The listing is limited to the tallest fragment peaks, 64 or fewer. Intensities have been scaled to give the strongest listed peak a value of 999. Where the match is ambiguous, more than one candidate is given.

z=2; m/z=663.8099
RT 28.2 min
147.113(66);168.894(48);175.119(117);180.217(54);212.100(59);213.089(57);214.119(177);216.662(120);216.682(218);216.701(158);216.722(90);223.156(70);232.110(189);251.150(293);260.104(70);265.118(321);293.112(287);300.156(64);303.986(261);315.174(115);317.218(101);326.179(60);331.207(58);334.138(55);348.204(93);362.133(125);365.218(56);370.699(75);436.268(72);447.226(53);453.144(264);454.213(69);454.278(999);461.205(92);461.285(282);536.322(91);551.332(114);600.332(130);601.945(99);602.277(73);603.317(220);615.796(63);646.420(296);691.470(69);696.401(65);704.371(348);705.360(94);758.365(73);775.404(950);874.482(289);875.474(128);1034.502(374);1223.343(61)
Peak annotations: 175.12: y1+ +R, 331.21: y3+ +GV, 603.32: y6+ +NSA, 704.37: y7+ +T, 775.40: y8+ +A, 874.48: y9+ +V, 1034.50: y10+ +C(cam), 293.11: b2+ +YE, 453.14: b3+ +C(cam), 758.37: y8-NH3+, 265.12: a2+
Call: YEC(cam)VATNSAGVR
Match confidence: secure, 99%
Lower-ranked matches: none
Theoretical neutral mass: 1325.6034 Da
Explained intensity: 37%
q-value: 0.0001
Source protein: protein-tyrosine-phosphatase (PTPRS, E1BIU8)
Organism: Bos taurus
Order taken from the database: Y1-E2, N7-A9, G10-V11

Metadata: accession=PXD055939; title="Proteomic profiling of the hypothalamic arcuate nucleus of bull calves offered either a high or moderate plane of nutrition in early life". The sample was prepared from Bos taurus. Digestion enzyme: trypsin. Instrument used: Q Exactive HF. Fragmentation used: HCD.